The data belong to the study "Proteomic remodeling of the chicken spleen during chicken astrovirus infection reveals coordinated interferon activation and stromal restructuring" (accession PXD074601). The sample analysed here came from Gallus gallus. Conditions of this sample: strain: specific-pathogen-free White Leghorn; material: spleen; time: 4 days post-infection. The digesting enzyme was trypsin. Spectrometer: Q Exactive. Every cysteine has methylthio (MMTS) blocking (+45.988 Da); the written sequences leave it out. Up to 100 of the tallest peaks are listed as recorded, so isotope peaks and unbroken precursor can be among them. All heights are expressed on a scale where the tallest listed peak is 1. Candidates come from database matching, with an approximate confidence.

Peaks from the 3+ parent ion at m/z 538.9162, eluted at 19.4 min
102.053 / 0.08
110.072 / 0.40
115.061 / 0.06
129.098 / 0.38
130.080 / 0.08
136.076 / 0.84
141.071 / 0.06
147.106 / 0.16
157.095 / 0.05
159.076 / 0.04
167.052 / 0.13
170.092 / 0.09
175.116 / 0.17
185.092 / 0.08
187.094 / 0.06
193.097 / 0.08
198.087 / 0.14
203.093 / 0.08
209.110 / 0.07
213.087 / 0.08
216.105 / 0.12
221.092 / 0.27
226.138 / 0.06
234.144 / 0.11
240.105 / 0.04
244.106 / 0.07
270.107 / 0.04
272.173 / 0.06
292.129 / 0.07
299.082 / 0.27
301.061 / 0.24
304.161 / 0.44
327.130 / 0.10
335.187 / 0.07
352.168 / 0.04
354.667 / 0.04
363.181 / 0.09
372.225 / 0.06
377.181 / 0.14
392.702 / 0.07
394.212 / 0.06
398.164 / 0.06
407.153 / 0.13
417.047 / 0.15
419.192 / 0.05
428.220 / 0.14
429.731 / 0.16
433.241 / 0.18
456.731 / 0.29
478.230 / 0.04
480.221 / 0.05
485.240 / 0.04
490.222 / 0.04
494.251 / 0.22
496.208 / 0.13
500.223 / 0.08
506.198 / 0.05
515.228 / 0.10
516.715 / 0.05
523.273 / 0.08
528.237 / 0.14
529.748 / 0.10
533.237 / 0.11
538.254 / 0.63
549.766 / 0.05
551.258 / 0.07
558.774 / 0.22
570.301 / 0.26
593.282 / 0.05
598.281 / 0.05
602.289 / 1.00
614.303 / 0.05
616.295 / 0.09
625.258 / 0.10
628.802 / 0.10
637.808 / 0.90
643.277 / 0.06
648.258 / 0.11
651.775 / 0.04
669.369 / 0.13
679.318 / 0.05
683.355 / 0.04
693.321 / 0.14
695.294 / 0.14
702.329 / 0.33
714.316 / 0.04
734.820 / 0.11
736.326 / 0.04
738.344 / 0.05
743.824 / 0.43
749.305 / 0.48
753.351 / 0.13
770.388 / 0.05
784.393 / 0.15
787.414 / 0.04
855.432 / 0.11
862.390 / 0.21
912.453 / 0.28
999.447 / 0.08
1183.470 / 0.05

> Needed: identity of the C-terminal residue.
Arginine, symbol R.

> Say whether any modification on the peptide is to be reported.
Modifications to report: none.

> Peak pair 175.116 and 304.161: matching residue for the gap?
The gap amounts to 129.045; the matching residue is glutamate (E) at residue mass 129.043.

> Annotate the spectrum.
y6 at 749.305; y2 at 304.161; y13++ at 743.824; imm(H) at 110.072; y7 at 862.390; y1 at 175.116; y12++ at 695.294; b7++ at 377.181; b4 at 428.220; b7 at 753.351; y5 at 648.258; y13-H2O++ at 734.820; precursor-NH3+++ at 533.237; int PSDSTH at 625.258; b6 at 616.295; y8++ at 500.223; y8 at 999.447; y11-NH3++ at 643.277; b3++ at 157.095; y3 at 419.192; b6-H2O at 598.281; b7-NH3 at 736.326; y11++ at 651.775

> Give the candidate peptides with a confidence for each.
1) KPSDSTHITNDDER [99%]

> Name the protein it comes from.
Structural maintenance of chromosomes flexible hinge domain-containing protein 1 (SMCHD1, A0A8V0X257), residues 288 to 301.

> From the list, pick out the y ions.
y1, y2, y3, y5, y6, y7, y8, y11, y12 and y13.

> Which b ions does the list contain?
b3, b4, b6 and b7.

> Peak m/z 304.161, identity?
The annotation at m/z 304.161 is y2, which stands for the last 2 residues (ER), charge 1+.